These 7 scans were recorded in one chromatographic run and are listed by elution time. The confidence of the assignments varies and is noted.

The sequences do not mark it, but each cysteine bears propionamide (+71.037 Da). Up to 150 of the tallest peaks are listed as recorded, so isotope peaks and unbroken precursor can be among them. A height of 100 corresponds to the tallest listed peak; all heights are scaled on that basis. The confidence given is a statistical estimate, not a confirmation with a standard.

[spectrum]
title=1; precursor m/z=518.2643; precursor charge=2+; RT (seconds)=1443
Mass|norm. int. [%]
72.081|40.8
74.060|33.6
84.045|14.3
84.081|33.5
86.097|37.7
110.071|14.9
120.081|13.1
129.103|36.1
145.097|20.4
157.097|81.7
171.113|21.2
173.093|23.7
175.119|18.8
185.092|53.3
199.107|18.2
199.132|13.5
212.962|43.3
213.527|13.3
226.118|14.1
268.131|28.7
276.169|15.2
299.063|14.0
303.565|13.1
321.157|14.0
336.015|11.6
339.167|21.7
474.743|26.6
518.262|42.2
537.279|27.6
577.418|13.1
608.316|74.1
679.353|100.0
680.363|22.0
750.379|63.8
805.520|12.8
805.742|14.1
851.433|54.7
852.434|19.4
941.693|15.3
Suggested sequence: SPTAAANFTR
Est. probability: 0.99
Marked peaks: 679.35 (y6) | 157.10 (a2) | 608.32 (y5) | 750.38 (y7) | 851.43 (y8) | 185.09 (b2) | 518.26 (parent^2) | 74.06 (immonium T) | 268.13 (b3-H2O) | 537.28 (y4) | 474.74 (y9^2) | 173.09 (internal-TA) | 339.17 (b4-H2O) | 171.11 (internal-PT-CO) | 145.10 (internal-TA-CO) | 852.43 (y8 13C) | 175.12 (y1) | 199.11 (internal-PT) | 276.17 (y2) | 120.08 (immonium F)

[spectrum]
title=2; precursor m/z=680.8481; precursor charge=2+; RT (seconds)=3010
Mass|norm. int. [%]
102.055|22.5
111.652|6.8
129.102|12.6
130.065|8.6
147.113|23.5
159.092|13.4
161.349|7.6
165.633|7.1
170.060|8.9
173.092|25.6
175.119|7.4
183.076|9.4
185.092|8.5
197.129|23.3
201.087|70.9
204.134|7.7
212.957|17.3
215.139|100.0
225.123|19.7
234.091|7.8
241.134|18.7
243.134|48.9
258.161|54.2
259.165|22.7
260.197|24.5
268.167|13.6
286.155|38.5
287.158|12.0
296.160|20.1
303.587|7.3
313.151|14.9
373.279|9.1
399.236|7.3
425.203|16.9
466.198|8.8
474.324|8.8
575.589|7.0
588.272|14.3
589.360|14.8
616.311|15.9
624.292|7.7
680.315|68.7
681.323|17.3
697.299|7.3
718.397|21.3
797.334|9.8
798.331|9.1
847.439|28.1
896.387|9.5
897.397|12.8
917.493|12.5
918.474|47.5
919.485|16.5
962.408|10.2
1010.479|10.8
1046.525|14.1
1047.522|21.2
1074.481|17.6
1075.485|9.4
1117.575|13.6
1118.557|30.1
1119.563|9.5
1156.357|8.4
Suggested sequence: ELAEAQ(deam)EDTILK
Est. probability: 0.99
Marked peaks: 215.14 (a2) | 201.09 (internal-AE) | 243.13 (b2) | 918.47 (y8) | 1118.56 (y10) | 847.44 (y7) | 173.09 (internal-AE-CO) | 260.20 (y2) | 147.11 (y1) | 102.06 (a1) | 718.40 (y6) | 1047.52 (y9) | 296.16 (b3-H2O) | 225.12 (b2-H2O) | 425.20 (b4-H2O) | 919.49 (y8 13C) | 589.36 (y5) | 129.10 (y1-H2O) | 1119.56 (y10 13C) | 183.08 (internal-AE-H2O) | 373.28 (y3) | 474.32 (y4)

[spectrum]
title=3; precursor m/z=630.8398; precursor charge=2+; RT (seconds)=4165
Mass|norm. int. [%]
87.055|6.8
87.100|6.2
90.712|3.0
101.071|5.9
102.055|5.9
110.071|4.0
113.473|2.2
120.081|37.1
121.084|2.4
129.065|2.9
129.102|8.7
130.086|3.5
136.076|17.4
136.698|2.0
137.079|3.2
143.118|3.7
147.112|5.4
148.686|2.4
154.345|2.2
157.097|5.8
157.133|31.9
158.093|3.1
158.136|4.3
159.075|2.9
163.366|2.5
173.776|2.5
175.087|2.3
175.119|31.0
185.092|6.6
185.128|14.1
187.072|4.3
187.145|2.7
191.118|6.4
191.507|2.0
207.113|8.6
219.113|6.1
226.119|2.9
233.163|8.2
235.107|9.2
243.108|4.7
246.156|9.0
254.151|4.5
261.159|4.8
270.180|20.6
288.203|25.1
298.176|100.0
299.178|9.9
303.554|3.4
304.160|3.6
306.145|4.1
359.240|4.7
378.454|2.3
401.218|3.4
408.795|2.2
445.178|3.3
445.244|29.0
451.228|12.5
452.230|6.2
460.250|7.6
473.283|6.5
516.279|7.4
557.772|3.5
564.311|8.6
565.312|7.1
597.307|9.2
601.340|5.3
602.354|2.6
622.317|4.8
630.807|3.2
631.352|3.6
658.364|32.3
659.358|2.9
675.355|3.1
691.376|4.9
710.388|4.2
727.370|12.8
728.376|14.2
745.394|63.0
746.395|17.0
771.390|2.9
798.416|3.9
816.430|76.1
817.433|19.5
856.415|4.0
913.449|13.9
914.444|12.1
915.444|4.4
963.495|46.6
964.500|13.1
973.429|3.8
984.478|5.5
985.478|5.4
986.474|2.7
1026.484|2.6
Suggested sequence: (fo)-GVLFASGQNLAR
Est. probability: 0.85
Marked peaks: 298.18 (b3) | 816.43 (y8) | 745.39 (y7) | 963.50 (y9) | 120.08 (immonium F) | 658.36 (y6) | 157.13 (internal-LA-CO) | 175.12 (y1) | 445.24 (b4) | 270.18 (a3) | 817.43 (y8 13C) | 746.40 (y7 13C) | 185.13 (internal-LA) | 964.50 (y9 13C) | 299.18 (b3 13C) | 246.16 (y2) | 233.16 (internal-LF-CO) | 516.28 (b5) | 87.06 (immonium N) | 185.09 (b2) | 473.28 (y4) | 191.12 (internal-FA-CO) | 219.11 (internal-FA) | 101.07 (immonium Q) | 157.10 (a2) | 601.34 (y5) | 261.16 (internal-LF) | 243.11 (internal-QN) | 359.24 (y3) | 158.14 (internal-LA-CO 13C) | 306.15 (internal-FAS) | 798.42 (y8-H2O) | 158.09 (y1-NH3) | 159.08 (internal-AS) | 121.08 (immonium F 13C)

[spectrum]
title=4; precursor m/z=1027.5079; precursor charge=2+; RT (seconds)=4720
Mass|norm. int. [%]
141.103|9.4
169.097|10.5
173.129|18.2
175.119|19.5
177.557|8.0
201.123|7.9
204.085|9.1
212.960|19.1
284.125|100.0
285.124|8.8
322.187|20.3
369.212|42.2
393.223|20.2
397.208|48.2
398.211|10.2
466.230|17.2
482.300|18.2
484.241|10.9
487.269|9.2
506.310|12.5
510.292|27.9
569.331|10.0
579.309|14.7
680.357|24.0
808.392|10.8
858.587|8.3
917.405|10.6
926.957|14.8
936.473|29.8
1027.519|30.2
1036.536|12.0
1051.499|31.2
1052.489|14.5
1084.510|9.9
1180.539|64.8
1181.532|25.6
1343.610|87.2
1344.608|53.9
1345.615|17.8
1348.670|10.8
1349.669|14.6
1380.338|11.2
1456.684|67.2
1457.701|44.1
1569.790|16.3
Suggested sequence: SLPADILYEDQQCLAFR picked at isotope +1
Est. probability: 0.99
Marked peaks: 284.13 (internal-PAD) | 1343.61 (y10) | 1456.68 (y11) | 1180.54 (y9) | 1344.61 (y10 13C) | 397.21 (internal-LPAD) | 369.21 (b4) | 1051.50 (y8) | 936.47 (y7) | 510.29 (internal-PADIL) | 1181.53 (y9 13C) | 680.36 (y5) | 322.19 (y2) | 393.22 (y3) | 175.12 (y1) | 173.13 (a2) | 1345.62 (y10 13C2) | 466.23 (b5-H2O) | 1569.79 (y12) | 926.96 (y15^2) | 579.31 (b6-H2O) | 506.31 (y4) | 484.24 (b5) | 169.10 (internal-PA) | 398.21 (internal-LPAD 13C) | 141.10 (internal-PA-CO) | 201.12 (b2)

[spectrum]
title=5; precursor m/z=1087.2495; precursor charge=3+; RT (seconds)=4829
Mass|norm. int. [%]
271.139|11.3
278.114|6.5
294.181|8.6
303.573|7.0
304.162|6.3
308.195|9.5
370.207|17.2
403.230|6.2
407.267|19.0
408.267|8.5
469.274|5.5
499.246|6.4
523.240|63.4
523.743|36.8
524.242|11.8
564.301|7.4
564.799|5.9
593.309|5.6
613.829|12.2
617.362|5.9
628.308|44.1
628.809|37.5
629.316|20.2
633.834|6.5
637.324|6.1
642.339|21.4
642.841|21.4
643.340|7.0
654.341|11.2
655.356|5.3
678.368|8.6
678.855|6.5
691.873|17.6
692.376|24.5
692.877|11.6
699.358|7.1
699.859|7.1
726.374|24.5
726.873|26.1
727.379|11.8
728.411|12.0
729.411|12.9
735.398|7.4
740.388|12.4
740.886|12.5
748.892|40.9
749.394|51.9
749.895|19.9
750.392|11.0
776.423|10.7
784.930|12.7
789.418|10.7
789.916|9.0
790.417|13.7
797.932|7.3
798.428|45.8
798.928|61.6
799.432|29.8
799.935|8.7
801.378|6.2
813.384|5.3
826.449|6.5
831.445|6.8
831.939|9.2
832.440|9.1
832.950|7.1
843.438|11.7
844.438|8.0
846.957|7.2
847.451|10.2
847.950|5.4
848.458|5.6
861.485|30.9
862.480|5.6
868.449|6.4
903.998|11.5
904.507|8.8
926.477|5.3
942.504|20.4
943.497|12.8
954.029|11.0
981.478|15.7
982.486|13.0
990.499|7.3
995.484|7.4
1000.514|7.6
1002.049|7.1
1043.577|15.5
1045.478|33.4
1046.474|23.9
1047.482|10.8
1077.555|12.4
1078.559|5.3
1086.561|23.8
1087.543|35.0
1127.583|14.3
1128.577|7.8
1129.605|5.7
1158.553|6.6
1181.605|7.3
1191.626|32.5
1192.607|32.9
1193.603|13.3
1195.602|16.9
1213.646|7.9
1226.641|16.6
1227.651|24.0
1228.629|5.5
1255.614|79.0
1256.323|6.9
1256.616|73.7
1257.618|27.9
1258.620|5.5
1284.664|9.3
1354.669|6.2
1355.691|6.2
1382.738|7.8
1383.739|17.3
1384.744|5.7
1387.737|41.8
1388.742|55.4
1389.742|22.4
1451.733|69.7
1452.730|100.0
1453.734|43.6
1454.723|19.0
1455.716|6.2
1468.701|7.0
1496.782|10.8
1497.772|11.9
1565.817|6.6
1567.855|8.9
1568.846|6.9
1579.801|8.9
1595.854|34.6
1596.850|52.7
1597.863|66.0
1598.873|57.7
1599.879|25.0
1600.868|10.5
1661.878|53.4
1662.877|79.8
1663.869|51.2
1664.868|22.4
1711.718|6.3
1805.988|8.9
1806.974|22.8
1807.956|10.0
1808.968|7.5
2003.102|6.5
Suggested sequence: KYSHLVDVGQVGVNVPIPVPLPM(ox)FSFTGSR picked at isotope +3
Est. probability: 0.90
Other contenders: KYSHLVDVGQVGVN(deam)VPIPVPLPM(ox)FSFTGSR picked at isotope +2, 0.10
Deamidation and a 13C precursor both add about 1 Da.
Marked peaks (best match): 1452.73 (y13 13C) | 1662.88 (y15 13C) | 1255.61 (y11) | 1256.62 (y11 13C) | 1451.73 (y13) | 1597.86 (y15-CH4SO) | 523.24 (y9^2) | 798.93 (b15^2 13C) | 1598.87 (y15-CH4SO 13C) | 1388.74 (y13-CH4SO 13C) | 1661.88 (y15) | 1596.85 (b15 13C) | 749.39 (b14^2 13C) | 1663.87 (y15 13C2) | 798.43 (b15^2) | 628.31 (y11^2) | 1453.73 (y13 13C2) | 1387.74 (y13-CH4SO) | 748.89 (b14^2) | 628.81 (y11^2 13C) | 523.74 (y9^2 13C) | 1595.85 (b15) | 1045.48 (y9) | 799.43 (b15^2 13C2) | 1257.62 (y11 13C2) | 726.87 (y13^2 13C) | 1599.88 (y15-CH4SO 13C2) | 726.37 (y13^2) | 692.38 (b13^2 13C) | 1227.65 (b11 13C) | 1046.47 (y9 13C) | 1389.74 (y13-CH4SO 13C2) | 1664.87 (y15 13C3) | 642.84 (b12^2 13C) | 642.34 (b12^2) | 942.50 (b8) | 629.32 (y11^2 13C2) | 749.90 (b14^2 13C2) | 407.27 (internal-VPIP) | 691.87 (b13^2) | 1383.74 (b13 13C) | 370.21 (internal-VGVN) | 1226.64 (b11) | 981.48 (y9-CH4SO) | 1127.58 (b10) | 790.42 (b15-H2O^2 13C2) | 982.49 (y9-CH4SO 13C) | 729.41 (b6 13C) | 740.89 (b14-NH3^2 13C) | 740.39 (b14-NH3^2) | 613.83 (b11^2) | 728.41 (b6) | 524.24 (y9^2 13C2) | 727.38 (y13^2 13C2) | 843.44 (b7) | 692.88 (b13^2 13C2) | 271.14 (internal-GVN) | 750.39 (b14^2 13C3) | 1047.48 (y9 13C2) | 1496.78 (b14) | 789.42 (b15-H2O^2) | 847.45 (b16^2 13C) | 308.20 (internal-PIP) | 789.92 (b15-H2O^2 13C) | 1567.86 (a15) | 1805.99 (b17) | 799.94 (b15^2 13C3) | 294.18 (internal-PVP) | 408.27 (internal-VPIP 13C) | 844.44 (b7 13C) | 1128.58 (b10 13C) | 1382.74 (b13) | 564.30 (b10^2) | 846.96 (b16^2) | 643.34 (b12^2 13C2) | 1568.85 (a15 13C) | 831.45 (y15^2) | 1158.55 (y10) | 633.83 (b12-NH3^2) | 1354.67 (y12) | 801.38 (y7) | 564.80 (b10^2 13C) | 1129.61 (y21^2) | 1384.74 (b13 13C2) | 848.46 (b16^2 13C3) | 1258.62 (y11 13C3) | 847.95 (b16^2 13C2)

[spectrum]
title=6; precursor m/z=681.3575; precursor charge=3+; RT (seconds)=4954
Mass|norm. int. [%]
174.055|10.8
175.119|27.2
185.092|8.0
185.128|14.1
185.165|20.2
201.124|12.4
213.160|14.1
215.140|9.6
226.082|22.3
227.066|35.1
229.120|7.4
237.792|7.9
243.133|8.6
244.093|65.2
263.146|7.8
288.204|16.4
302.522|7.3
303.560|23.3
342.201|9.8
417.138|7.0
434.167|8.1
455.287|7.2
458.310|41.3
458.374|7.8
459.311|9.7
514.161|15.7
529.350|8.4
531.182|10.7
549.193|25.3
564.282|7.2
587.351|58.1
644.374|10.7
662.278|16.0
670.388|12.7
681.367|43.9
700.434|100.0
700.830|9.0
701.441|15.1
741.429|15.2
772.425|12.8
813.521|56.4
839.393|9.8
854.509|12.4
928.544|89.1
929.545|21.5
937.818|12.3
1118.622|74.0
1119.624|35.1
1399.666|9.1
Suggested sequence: SGRYKSYSPSDLIELVAR picked at isotope +1
Est. probability: 0.90
Marked peaks: 700.43 (y6) | 928.54 (y8) | 587.35 (y5) | 813.52 (y7) | 458.31 (y4) | 175.12 (y1) | 929.55 (y8 13C) | 701.44 (y6 13C) | 342.20 (internal-DLI) | 459.31 (y4 13C) | 455.29 (internal-IELV)

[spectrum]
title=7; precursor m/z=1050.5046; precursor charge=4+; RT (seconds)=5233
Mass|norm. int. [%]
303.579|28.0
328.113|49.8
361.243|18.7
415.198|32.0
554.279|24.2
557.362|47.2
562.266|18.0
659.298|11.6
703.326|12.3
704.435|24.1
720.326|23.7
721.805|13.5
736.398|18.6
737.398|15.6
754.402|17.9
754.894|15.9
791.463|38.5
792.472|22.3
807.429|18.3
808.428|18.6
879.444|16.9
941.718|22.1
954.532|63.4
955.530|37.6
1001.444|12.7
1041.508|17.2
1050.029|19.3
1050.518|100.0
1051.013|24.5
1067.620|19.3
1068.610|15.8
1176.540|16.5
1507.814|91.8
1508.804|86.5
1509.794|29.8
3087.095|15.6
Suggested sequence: DIWFGTPEGEFVSM(ox)GIISDGN(deam)SYGIPDDLLYSFPVTIK picked at isotope +2
Est. probability: 0.65
Other contenders: DIWFGTPEGEFVSM(ox)GIISDGNSYGIPDDLLYSFPVTIK picked at isotope +3, 0.20
Deamidation and a 13C precursor both add about 1 Da.
Marked peaks (best match): 1507.81 (y13) | 954.53 (y8) | 328.11 (internal-PDD) | 557.36 (y5) | 791.46 (y7) | 955.53 (y8 13C) | 415.20 (b3) | 554.28 (internal-PDDLL) | 704.44 (y6) | 720.33 (b6) | 792.47 (y7 13C) | 1067.62 (y9) | 361.24 (y3) | 562.27 (b4) | 754.40 (y13^2) | 1041.51 (y19-H2O^2)

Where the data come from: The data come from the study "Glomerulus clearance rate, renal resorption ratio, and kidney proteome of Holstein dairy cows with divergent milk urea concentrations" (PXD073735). The analysed material came from Bos taurus. Sample conditions: strain: German Holstein; material: kidney cortex and medulla; medium: total mixed ration, 15% crude protein. Peptides were generated by digestion with trypsin. For these measurements the instrument was Q Exactive HF.